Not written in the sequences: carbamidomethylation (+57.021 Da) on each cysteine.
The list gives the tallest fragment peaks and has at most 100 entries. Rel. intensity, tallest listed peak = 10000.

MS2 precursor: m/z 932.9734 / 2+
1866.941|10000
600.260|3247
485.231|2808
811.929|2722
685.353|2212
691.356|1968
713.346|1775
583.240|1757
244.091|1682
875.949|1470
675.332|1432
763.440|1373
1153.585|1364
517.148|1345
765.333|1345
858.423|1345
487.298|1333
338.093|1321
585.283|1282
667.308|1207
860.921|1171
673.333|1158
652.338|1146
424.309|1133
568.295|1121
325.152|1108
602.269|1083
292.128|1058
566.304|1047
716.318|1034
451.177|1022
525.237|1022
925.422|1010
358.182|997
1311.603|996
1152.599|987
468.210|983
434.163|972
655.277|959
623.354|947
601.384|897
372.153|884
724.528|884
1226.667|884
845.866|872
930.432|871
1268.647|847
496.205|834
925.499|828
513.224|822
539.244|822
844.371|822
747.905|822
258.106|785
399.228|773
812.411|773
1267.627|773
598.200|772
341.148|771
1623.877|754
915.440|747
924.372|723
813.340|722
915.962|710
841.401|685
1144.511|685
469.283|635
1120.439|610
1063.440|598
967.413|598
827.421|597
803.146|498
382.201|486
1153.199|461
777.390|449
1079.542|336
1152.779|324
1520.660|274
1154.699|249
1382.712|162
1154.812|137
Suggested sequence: NEQLDLPYEYLKPSR [0.99]
PTMs: none
Calculated monoisotopic mass: 1863.9367 Da
Error: -2.4 ppm
Intensity explained: 24%
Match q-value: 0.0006
Source protein: Polyunsaturated fatty acid lipoxygenase ALOX12 (Alox12, P39655)
Position in protein: 642-656
Neutral mass: 1863.932 Da
Order taken from the database: P7-E9, Y10-L11, K12-R15
Fragment matches:
y4: 487.30
y6: 763.44
y9: 1152.60
y14++: 875.95
b2: 244.09
b3: 372.15
b4: 485.23
b5: 600.26
b6: 713.35
y4-H2O: 469.28
y9-NH3++: 568.30
b4-NH3: 468.21
b5-NH3: 583.24
a6: 685.35

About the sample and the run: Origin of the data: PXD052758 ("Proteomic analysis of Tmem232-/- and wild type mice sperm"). The sample derives from Mus musculus. Conditions of this sample: material: sperm from caudal epididymis; time: 8 weeks old; multiplexed genotypes: Tmem232 knockout and wild type. Protease for the digest: trypsin. Instrument: timsTOF Pro. Peaks come from MaxQuant's processed lists, in which most multiply charged fragments are given as 1+.